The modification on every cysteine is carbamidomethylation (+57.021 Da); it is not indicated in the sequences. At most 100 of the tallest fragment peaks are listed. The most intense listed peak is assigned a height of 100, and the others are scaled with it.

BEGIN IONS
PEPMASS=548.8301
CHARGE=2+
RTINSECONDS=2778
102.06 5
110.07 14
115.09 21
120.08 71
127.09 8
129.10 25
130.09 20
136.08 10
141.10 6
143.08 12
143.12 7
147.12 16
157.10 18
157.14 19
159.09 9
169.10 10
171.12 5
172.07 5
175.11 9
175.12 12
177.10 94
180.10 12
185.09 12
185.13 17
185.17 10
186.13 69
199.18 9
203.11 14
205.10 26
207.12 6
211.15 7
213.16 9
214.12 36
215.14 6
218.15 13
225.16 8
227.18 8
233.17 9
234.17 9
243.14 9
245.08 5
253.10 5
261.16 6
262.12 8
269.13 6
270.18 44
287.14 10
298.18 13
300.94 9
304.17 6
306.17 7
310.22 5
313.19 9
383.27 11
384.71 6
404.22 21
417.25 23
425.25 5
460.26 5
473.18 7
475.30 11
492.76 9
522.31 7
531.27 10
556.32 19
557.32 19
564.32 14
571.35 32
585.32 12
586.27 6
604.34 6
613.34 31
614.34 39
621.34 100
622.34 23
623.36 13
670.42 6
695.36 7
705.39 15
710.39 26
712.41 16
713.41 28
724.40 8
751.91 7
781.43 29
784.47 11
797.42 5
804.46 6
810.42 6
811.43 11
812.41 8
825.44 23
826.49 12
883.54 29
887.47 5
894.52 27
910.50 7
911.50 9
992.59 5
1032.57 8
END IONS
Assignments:
147.12 y1+
571.35 y5+
670.42 y6+
784.47 y7+
883.54 y8+
214.12 b2+
313.19 b3+
623.36 b6+
129.10 y1-H2O+
130.09 y1-NH3+
186.13 a2+
Potential peptides: {"NVVNVPLVDK": "99%"}
Mods: none
Formula: C49H85N13O15
Error: +15.3 ppm
Matched intensity: 17%
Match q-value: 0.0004
Precursor neutral mass: 1095.646 Da
Order not shown by the fragments: N1-V2, L7-D9
Looks chimeric with: AAIGYHDLVTESGLAK, charge 3, m/z 548.97; its peaks: b2+ 143.08, y2+ 218.15, y6+ 604.34, y7+ 705.39, y8+ 804.46, y10+ 1032.57

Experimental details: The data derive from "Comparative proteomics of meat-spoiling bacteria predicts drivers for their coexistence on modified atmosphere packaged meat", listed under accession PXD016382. Sample details: material: bacterial cells; medium: meat simulation medium; time: exponential growth phase. Proteolytic enzyme: trypsin. Which instrument and fragmentation? Q Exactive HF-X and HCD.